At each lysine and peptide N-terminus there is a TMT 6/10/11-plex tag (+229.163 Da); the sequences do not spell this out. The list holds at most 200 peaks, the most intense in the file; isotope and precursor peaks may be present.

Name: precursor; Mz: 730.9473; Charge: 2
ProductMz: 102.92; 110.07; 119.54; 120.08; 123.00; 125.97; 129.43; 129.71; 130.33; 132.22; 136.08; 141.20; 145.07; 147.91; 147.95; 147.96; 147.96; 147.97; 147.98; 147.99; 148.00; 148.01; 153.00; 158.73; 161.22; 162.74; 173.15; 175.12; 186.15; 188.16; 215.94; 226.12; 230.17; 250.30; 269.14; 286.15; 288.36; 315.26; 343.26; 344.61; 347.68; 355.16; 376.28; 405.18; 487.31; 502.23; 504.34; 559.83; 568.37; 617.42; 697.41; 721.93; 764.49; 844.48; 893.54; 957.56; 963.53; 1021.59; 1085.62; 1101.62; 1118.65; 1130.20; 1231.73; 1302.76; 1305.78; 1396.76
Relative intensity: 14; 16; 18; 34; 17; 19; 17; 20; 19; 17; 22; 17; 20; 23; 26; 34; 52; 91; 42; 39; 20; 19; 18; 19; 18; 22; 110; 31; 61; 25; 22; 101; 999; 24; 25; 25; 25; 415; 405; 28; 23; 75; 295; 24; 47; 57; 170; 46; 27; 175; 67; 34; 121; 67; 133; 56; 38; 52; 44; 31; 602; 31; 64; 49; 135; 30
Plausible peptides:
* LPQEFLQK 0.99
Modified residues: only the fixed ones
Chemical formula: C63[13C]8H115N13[15N]2O17
Calculated monoisotopic mass: 1459.8804 Da
Intensity explained: 74%
Bonds covered: 7 of 7
Precursor neutral mass: 1459.880 Da
Matched peaks: 120.08 (F immonium); 226.12 (PQ internal); 230.17 (whole tag); 315.26 (a1); 343.26 (b1); 355.16 (PQE internal); 376.28 (y1); 405.18 (QEF internal); 487.31 (y2-NH3); 502.23 (PQEF internal); 504.34 (y2); 559.83 (y7^2); 568.37 (b3); 617.42 (y3); 697.41 (b4); 764.49 (y4); 844.48 (b5); 893.54 (y5); 957.56 (b6); 1021.59 (y6); 1085.62 (b7); 1101.62 (y7-NH3); 1118.65 (y7)

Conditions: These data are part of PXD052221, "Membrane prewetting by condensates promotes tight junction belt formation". Sampled organism(s): Canis lupus familiaris. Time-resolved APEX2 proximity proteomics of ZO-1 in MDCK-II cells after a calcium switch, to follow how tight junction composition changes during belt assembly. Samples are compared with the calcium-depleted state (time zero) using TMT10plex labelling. Sample details: strain: MDCK-II. Enzyme used for proteolysis: trypsin. These spectra were measured on Orbitrap Fusion Lumos.